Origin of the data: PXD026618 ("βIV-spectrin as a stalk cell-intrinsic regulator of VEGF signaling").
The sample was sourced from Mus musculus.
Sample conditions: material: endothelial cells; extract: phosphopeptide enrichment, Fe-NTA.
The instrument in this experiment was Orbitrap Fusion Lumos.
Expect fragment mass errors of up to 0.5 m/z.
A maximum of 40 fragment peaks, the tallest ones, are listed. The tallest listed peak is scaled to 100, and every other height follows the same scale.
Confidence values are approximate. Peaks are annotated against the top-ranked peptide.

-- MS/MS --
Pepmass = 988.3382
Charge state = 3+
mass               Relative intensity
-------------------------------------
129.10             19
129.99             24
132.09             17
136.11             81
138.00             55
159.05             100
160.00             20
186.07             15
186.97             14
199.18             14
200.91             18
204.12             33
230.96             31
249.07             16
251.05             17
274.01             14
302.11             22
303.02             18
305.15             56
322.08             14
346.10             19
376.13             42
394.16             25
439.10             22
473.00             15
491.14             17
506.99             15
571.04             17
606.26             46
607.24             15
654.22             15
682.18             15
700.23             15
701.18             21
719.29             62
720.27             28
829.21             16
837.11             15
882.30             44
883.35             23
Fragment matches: none made
Likeliest peptide: no peptide assigned
Neutral mass: 2961.993 Da